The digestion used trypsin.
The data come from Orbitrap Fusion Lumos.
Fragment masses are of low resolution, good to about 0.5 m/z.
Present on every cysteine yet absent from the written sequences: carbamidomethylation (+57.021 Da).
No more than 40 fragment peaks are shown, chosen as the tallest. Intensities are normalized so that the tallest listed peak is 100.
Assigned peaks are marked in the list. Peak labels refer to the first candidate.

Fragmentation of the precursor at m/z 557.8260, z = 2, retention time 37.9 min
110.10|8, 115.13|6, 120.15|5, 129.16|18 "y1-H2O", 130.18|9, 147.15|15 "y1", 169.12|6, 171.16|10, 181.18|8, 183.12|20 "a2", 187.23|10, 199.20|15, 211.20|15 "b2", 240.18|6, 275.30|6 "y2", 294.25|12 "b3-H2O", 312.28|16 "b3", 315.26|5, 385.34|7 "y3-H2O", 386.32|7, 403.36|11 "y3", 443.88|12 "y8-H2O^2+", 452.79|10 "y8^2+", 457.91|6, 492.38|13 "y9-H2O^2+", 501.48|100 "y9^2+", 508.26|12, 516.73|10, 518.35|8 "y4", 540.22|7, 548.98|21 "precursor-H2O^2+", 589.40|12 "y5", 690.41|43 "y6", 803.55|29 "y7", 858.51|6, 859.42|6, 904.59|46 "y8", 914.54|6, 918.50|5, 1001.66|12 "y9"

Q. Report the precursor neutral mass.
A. The value is 1113.637 Da, the product of (m/z − 1.00728) and 2.

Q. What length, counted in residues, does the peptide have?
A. 10 residues long.

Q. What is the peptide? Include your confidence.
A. LPTLTADQKK
ID confidence: 99%
Runners-up: -

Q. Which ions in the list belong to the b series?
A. b2 and b3.